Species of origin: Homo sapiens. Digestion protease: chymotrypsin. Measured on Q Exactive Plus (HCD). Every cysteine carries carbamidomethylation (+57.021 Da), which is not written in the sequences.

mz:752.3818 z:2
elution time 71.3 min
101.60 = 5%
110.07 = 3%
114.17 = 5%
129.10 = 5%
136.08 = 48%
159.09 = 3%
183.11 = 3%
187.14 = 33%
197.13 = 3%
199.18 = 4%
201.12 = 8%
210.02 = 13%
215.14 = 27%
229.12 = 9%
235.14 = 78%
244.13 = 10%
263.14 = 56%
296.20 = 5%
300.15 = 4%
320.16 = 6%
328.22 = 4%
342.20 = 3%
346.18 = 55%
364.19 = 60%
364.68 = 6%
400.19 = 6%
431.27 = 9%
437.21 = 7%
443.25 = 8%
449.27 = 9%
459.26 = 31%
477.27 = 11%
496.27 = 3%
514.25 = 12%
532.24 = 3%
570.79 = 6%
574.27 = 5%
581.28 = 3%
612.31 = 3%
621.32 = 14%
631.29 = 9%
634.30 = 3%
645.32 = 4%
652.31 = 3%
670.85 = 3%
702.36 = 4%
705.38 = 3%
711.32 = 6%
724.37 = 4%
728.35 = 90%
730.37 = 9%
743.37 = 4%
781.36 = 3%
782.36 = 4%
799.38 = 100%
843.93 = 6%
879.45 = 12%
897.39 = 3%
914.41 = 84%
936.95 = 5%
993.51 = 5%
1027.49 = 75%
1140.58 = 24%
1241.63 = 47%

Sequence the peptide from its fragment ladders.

Neutral mass 1502.749 Da (precursor m/z 752.3818, 2+).

Stepping through the y ions from the C-terminus, beginning from water plus a proton (19.018):
y? 437.21: +418.19 = a gap (residues unknown)
y? 574.27: +137.06 = H
y? 631.29: +57.02 = G
y? 728.35: +97.06 = P
y? 799.38: +71.03 = A
y? 914.41: +115.03 = D
y? 1027.49: +113.08 = L/I
y? 1140.58: +113.09 = L/I
y? 1241.63: +101.05 = T
Going from the last y ion to the whole peptide (MH+): 262.13 = tentatively V + Y, order unknown

b ladder, starting at 1.007 for a proton, read from the N-terminus:
b2 263.14: +262.13 = tentatively V + Y, order unknown
b3 364.19: +101.05 = T
b4 477.27: +113.08 = L/I
b6 705.38: +228.11 = tentatively D + L/I, or E + V, or M + P, order unknown

Result: [262.13]TLLDAPGH[418.19], incomplete where a mass is shown. I and L are not distinguished.

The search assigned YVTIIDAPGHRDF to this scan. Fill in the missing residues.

YV weighs 262.132, for the gap of 262.13.
RDF weighs 418.196, for the gap of 418.19.
Calculated mass 1502.752 Da; observed 1502.749 Da.

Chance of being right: 99%
Peaks accounted for:
- 110.07: imm H
- 136.08: imm Y
- 183.11: internal VT-H2O
- 187.14: internal TI-CO
- 197.13: internal TI-H2O
- 201.12: internal VT
- 215.14: internal TI
- 229.12: internal ID
- 235.14: a2
- 263.14: b2
- 300.15: internal IDA
- 328.22: internal TII
- 342.20: internal IID
- 346.18: b3-H2O
- 364.19: b3
- 364.68: y6++
- 400.19: y7++
- 437.21: y3
- 443.25: internal TIID
- 449.27: a4
- 459.26: b4-H2O
- 477.27: b4
- 514.25: y9++
- 570.79: y10++
- 574.27: y4
- 612.31: y11-H2O++
- 621.32: y11++
- 631.29: y5
- 670.85: y12++
- 705.38: b6
- 711.32: y6-NH3
- 728.35: y6
- 743.37: parent-H2O++
- 782.36: y7-NH3
- 799.38: y7
- 897.39: y8-NH3
- 914.41: y8
- 1027.49: y9
- 1140.58: y10
- 1241.63: y11